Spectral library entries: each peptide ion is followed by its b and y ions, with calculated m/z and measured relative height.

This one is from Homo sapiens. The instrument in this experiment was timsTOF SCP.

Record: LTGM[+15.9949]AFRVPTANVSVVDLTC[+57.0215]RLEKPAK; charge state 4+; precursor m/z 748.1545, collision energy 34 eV
215.139 66% b(2)
315.203 52% y(3)
446.739 100% b(8)++
638.329 72% b(12)++
687.864 74% b(13)++
715.395 45% y(12)++
808.445 67% y(14)++
915.001 53% y(16)++
950.520 71% y(17)++
1001.556 40% y(8)

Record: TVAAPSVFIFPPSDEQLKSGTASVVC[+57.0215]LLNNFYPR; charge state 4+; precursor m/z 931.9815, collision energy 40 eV
272.160 84% b(3)
272.172 79% y(2)
343.198 74% b(4)
462.240 27% y(7)++
582.303 65% y(4)
626.351 13% b(7)
696.346 60% y(5)
773.419 75% b(8)
810.389 100% y(6)
923.473 85% y(7)
1036.539 29% b(20)++
1036.557 95% y(8)
1148.591 59% y(20)++
1196.588 45% y(9)
1345.181 72% b(26)++

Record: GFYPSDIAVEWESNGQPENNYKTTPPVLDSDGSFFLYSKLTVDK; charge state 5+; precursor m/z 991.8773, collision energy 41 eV
368.160 39% b(3)
575.340 38% y(5)
667.272 54% b(6)
752.906 100% y(13)++
851.393 23% b(8)
950.462 26% b(9)
1066.614 35% y(9)
1114.578 49% y(20)++
1360.751 29% y(11)

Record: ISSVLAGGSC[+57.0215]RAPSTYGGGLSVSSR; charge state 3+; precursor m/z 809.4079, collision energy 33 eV
387.224 49% b(4)
500.308 83% b(5)
535.283 84% y(5)
542.275 100% y(11)++
580.298 90% b(12)++
628.366 40% b(7)
634.318 99% y(13)++
685.388 70% b(8)
804.396 50% b(16)++
832.907 79% b(17)++
899.929 60% y(18)++
928.439 68% y(19)++
963.958 49% y(20)++
1113.550 90% y(23)++

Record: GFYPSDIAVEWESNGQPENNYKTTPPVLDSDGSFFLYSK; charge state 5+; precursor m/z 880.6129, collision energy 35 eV
397.208 24% y(3)
510.292 50% y(4)
633.288 100% y(11)++
667.272 23% b(6)
780.356 21% b(7)
891.461 16% y(7)
950.462 11% b(9)
1310.134 21% y(23)++
1511.199 24% b(27)++